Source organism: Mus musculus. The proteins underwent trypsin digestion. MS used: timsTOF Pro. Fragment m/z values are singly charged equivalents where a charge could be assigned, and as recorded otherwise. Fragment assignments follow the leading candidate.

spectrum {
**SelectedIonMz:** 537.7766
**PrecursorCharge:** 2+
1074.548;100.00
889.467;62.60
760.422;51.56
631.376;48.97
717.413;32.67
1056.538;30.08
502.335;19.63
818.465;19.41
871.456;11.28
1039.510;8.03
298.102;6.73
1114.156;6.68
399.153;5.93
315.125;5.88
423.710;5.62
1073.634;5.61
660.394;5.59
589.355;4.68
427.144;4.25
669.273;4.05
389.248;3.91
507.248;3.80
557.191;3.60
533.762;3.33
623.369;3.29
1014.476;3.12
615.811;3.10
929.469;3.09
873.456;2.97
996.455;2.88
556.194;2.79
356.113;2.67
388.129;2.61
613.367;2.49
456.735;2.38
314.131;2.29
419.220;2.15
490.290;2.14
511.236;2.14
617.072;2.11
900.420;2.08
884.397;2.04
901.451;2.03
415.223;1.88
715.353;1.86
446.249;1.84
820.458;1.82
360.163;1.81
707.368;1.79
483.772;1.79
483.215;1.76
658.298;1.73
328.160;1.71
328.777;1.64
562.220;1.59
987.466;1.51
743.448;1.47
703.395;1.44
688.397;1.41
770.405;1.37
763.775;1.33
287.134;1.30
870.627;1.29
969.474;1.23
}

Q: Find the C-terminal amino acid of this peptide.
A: Arginine, written R.

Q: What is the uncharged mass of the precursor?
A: The neutral mass is 1073.539 Da, from (m/z − 1.00728) × 2.

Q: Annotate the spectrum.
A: 389.248 (y2), 502.335 (y3), 631.376 (y4), 760.422 (y5), 889.467 (y6), 315.125 (b3), 900.420 (b7), 613.367 (y4-H2O), 871.456 (y6-H2O), 298.102 (b3-NH3), 427.144 (b4-NH3), 556.194 (b5-NH3), 669.273 (b6-NH3), 287.134 (a3)

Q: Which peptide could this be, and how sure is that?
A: ANEEELK[+86.0368]R (strong)

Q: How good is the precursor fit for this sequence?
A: Computed m/z 537.7749, giving +3.1 ppm error.

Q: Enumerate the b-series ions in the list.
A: b3 and b7.

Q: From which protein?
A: 26S proteasome non-ATPase regulatory subunit 6 (Psmd6, Q99JI4), residues 76 to 83.

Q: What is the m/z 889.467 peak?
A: The m/z 889.467 peak is y6, meaning the last 6 residues (EEELKR), charge 1+.